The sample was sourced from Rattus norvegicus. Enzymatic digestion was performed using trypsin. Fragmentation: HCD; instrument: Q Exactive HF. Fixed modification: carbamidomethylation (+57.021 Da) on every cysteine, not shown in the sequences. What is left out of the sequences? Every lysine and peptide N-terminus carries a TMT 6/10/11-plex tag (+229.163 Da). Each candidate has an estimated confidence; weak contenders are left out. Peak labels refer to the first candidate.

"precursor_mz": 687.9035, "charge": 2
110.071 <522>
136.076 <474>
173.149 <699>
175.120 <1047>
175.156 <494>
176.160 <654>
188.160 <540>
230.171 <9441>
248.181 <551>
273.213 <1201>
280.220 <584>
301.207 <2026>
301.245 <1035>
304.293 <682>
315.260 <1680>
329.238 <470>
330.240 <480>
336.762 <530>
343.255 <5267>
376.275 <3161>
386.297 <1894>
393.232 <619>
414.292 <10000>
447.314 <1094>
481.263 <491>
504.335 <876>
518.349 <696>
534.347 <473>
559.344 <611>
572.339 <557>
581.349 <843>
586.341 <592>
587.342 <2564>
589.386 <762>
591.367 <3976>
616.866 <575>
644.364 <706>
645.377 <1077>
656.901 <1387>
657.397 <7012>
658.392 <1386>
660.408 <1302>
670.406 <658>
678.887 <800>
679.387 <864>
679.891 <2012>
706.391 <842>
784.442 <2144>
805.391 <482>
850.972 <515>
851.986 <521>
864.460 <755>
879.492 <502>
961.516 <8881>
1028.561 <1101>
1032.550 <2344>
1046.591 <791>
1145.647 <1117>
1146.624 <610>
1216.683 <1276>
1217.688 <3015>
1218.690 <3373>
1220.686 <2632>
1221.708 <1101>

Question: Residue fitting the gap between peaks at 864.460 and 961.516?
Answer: The spacing of 97.056 matches proline (P), whose residue mass is 97.053.

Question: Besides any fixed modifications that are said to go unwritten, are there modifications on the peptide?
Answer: No, none to report.

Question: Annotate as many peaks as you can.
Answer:
whole tag: 230.171
a1: 273.213
b1: 301.207
y1: 376.275
a2: 386.297
b2: 414.292
y8++: 481.263
y3: 534.347
y4-H2O: 645.377
prec-NH3++: 679.387
y7: 864.460
y8: 961.516

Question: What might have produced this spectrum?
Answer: ALPGSGEGTK
P(correct): 95%
Other contenders: ALPGSEGGTK (confidence 5%)

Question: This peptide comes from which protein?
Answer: Transmembrane protein 119 (Tmem119, A6J222), residues 184 to 193.